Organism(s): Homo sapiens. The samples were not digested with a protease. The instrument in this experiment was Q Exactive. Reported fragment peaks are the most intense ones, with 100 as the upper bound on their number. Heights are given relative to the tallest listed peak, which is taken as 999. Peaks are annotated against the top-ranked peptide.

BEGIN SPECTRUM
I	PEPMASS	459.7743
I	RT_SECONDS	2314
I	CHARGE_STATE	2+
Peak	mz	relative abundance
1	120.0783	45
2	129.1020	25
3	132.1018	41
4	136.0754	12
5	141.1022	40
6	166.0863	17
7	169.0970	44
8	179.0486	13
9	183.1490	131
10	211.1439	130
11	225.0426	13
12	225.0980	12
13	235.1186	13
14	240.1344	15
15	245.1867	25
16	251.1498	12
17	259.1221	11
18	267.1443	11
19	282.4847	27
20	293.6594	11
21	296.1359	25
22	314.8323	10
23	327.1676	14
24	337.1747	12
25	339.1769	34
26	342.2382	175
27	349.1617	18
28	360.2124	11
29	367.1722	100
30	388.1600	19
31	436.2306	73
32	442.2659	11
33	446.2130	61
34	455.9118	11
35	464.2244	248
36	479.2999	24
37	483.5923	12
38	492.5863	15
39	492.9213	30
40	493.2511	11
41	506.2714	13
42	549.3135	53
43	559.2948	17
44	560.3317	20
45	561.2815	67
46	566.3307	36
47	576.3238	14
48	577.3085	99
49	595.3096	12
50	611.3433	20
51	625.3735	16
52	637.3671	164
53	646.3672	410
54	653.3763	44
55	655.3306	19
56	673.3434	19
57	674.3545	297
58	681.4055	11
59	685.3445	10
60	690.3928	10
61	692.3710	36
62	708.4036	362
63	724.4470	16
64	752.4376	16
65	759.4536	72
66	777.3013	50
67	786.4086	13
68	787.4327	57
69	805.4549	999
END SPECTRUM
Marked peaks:
132.10 y1
245.19 y2
342.24 y3
479.30 y4
566.33 y5
637.37 y6
708.40 y7
805.45 y8
211.14 b2
577.31 b6
674.35 b7
690.39 y7-H2O
559.29 b6-H2O
183.15 a2
549.31 a6
646.37 a7
141.10 internal PA-CO
169.10 internal PA
225.10 internal SH
235.12 internal HP
240.13 internal PAA
296.14 internal ASH
327.17 internal PAAS
367.17 internal AASH
464.22 internal PAASH
561.28 internal PAASHP
Likeliest peptide: LPAASHPLL
Reliability: 0.99
Monoisotopic mass: 917.5335 Da | Explained intensity: 78% | Cleavages seen: 8 of 8 | Observed mass: 917.534 Da | Residues the ladder does not order: none